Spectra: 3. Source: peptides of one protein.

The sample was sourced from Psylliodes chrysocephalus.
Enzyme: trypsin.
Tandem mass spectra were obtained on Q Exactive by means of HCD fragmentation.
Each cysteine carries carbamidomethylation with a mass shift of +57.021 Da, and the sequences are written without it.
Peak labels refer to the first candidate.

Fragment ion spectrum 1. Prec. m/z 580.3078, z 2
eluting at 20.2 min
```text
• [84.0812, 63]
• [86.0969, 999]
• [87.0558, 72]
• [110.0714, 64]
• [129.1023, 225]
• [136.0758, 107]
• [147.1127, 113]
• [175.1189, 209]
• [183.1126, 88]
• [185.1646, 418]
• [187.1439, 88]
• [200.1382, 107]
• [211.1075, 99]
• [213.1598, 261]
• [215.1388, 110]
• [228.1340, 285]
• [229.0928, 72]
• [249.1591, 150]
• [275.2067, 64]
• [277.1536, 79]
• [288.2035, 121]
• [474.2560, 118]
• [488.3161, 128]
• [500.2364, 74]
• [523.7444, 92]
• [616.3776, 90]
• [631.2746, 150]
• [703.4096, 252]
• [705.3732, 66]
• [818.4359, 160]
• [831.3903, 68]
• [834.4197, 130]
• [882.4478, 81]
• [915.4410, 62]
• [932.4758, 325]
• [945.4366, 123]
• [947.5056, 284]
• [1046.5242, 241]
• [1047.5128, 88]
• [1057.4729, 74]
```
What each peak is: y1 (175.1189), y2 (288.2035), y4 (488.3161), y5 (616.3776), y6 (703.4096), y7 (818.4359), y8 (932.4758), y9 (1046.5242), b2 (228.1340), b2-NH3 (211.1075), a2 (200.1382), internal NN (229.0928), imm L/I (86.0969), imm N (87.0558)
Suggested sequence: INNDSQSIIR
How sure: confident
Next best: nothing close

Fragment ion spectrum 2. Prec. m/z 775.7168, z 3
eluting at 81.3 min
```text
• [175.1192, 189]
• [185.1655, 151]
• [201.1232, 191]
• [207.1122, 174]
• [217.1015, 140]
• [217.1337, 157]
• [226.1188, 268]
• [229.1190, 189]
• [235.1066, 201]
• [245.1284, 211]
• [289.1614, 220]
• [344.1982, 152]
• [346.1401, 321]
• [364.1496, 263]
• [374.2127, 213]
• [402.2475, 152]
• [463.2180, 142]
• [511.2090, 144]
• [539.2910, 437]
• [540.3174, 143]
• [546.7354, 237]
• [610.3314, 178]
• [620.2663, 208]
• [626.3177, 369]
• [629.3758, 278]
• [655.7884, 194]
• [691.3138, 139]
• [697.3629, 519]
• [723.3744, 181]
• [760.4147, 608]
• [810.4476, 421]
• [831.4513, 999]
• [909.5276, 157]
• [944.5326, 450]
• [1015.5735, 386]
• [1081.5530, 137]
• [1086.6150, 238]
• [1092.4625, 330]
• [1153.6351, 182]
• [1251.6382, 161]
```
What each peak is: y1 (175.1192), y2 (289.1614), y3 (402.2475), y5 (629.3758), y6 (760.4147), y7 (831.4513), y8 (944.5326), y9 (1015.5735), y10 (1086.6150), b3 (374.2127), b11 (1092.4625)
Suggested sequence: IIM(+15.99)MQGGGCGAFAAIAMNLLNR
How sure: probable
Next best: IIMM(+15.99)QGGGCGAFAAIAMNLLNR - unlikely
The fragments leave the site open.

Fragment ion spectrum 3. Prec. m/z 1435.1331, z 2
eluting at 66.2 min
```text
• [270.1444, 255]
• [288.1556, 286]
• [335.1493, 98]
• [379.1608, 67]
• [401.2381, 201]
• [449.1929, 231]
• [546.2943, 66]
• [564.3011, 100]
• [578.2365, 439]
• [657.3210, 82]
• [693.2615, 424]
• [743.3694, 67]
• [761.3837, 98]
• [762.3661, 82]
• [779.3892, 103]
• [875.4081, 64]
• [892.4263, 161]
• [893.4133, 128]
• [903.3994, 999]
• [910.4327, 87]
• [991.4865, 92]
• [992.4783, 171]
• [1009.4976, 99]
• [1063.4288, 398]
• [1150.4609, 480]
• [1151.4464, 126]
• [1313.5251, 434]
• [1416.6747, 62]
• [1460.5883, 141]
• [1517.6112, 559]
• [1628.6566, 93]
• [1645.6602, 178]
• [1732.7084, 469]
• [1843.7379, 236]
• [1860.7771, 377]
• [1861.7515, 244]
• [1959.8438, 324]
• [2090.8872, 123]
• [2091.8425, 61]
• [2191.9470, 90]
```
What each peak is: y2 (335.1493), y3 (449.1929), y4 (578.2365), y5 (693.2615), y7 (903.3994), y8 (1063.4288), y9 (1150.4609), y10 (1313.5251), y11 (1460.5883), y12 (1517.6112), y13 (1645.6602), y14 (1732.7084), y15 (1860.7771), y16 (1959.8438), y17 (2090.8872), y18 (2191.9470), b3 (288.1556), b4 (401.2381), b5 (564.3011), b7 (779.3892), b8 (910.4327), b9 (1009.4976), y13-NH3 (1628.6566), y15-NH3 (1843.7379), b3-H2O (270.1444), b5-H2O (546.2943), b7-H2O (761.3837), b7-NH3 (762.3661), b8-H2O (892.4263), b8-NH3 (893.4133), b9-H2O (991.4865), b9-NH3 (992.4783), internal YNT (379.1608)
Suggested sequence: SSLLYNTMVQSQGFYSCPIDENCR
How sure: confident
Next best: nothing close

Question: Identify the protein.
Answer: phosphoserine transaminase (PSYICH_LOCUS8318, A0A9P0G9T0).

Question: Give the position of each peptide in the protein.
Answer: INNDSQSIIR (52-61), IIMMQGGGCGAFAAIAMNLLNR (72-93), SSLLYNTMVQSQGFYSCPIDENCR (273-296).

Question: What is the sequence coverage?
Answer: The sequence coverage is 56 of 369 residues, equal to 15%.